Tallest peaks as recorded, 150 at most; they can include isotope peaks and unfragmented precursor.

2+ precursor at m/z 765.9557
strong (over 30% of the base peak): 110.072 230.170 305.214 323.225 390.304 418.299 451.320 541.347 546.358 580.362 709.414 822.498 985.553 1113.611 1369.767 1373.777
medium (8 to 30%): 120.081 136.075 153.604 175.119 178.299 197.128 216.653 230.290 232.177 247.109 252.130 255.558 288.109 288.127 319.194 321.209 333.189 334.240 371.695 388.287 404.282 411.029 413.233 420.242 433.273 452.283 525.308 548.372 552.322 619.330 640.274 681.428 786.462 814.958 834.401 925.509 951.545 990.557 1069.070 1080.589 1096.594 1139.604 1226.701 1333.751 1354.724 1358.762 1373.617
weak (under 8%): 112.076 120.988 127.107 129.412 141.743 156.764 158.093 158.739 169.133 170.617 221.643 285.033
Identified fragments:
305.214	intact tag
418.299	b1
709.414	b3
451.320	y1
822.498	b4
546.358	b2
390.304	a1
985.553	y5
580.362	y2
1113.611	y6
1080.589	b6
136.075	immonium Y
951.545	b5
681.428	a3
1096.594	y6-NH3
Rank 1: [+304.2071]-LQYLEEK[+304.2071]
Estimated confidence: 99%
Modified residues: a TMTpro tag on the N-terminus and a TMTpro tag on K7; Monoisotopic mass: 1529.8950 Da; Matched intensity: 43%; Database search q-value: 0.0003; Protein's organism: Mus musculus; Residues the ladder does not order: none

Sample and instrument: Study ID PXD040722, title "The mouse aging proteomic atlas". Species of origin: Mus musculus. Conditions of this sample: strain: C57BL/6J; genotype: wild type; mixed in run: ages 6, 15, 24 and 30 months. The sample was digested using trypsin. The experiment used Orbitrap Fusion Lumos as its mass spectrometer.